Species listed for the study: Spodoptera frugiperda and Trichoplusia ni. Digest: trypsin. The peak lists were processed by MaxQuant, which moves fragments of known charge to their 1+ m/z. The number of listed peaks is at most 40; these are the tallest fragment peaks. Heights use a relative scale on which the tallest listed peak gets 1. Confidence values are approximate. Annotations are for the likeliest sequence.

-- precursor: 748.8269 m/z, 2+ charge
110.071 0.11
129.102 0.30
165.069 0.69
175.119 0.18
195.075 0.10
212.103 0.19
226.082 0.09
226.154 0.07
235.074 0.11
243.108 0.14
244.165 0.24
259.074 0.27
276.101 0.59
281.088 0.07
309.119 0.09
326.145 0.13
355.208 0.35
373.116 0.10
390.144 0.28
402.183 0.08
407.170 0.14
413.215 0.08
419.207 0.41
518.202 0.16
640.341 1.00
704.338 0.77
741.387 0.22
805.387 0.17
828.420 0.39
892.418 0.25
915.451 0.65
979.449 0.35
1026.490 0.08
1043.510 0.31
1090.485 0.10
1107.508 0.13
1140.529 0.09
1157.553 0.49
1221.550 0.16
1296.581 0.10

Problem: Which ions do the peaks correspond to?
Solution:
ion	m/z
y1	175.119
b2-CH4SO	212.103
b2-NH3	259.074
b2	276.101
b3-CH4SO	326.145
y3-CH4SO	355.208
b3-NH3	373.116
b3	390.144
y3-NH3	402.183
y3	419.207
b4	518.202
y6-CH4SO	640.341
y6	704.338
y7-CH4SO	741.387
y7	805.387
y8-CH4SO	828.420
y8	892.418
y9-CH4SO	915.451
y9	979.449
y10-CH4SO	1043.510
y10-NH3	1090.485
y10	1107.508
y11-CH4SO	1157.553
y11	1221.550

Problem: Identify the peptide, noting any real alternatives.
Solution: M(ox)QNQSSTPSTPM(ox)R
Conf.: 0.99
Alternatives: none close

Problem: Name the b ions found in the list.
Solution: b2, b3 and b4.

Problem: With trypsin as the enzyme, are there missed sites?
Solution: It has none.

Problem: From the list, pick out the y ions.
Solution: y1, y3, y6, y7, y8, y9, y10 and y11.

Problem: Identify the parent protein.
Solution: Anillin isoform X1 (LOC118277085, A0A9R0EQY1, Spodoptera frugiperda), residues 908 to 920; it is shared, with other genes numbering 1.